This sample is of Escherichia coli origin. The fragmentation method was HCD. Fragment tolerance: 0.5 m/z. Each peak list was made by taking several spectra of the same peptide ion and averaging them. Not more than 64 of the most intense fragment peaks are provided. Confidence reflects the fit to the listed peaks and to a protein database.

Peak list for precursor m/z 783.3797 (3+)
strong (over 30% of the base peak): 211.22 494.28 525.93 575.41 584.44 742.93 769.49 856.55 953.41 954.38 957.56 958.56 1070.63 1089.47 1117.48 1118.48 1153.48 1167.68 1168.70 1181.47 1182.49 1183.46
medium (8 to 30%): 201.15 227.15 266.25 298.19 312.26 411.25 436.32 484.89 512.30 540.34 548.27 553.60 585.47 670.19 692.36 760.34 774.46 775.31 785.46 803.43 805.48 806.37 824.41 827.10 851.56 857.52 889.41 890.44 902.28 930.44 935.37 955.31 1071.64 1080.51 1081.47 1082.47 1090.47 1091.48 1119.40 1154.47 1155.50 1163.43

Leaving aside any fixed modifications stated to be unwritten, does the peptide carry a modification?
Yes, report oxidation on M2 and a heavy SILAC label on L19.

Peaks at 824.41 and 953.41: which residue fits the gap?
The peaks are 129.00 apart, matching glutamate (E) with residue mass 129.04.

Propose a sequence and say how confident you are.
1) EM[Oxidation]FREDEPMPLTSGEFAVL[Label:13C(6)]K (confidence 99%)

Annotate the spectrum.
y11 (1167.68); y9 (957.56); b7 (953.41); b9 (1181.47); b9 isotope (1182.49); y11 isotope (1168.70); y11++ (584.44); y9 isotope (958.56); b8++ (525.93); y7 (769.49); b7 isotope (954.38); y8 (856.55); y10 (1070.63); b6 (824.41); y4 (436.32); y10 isotope (1071.64); b9-H2O (1163.43); y8 isotope (857.52); b6-H2O (806.37); y2 (266.25); b7-H2O (935.37); b5-NH3 (692.36)

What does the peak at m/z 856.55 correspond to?
At m/z 856.55: y8, corresponding to the last 8 residues (SGEFAVLK), charge 1+.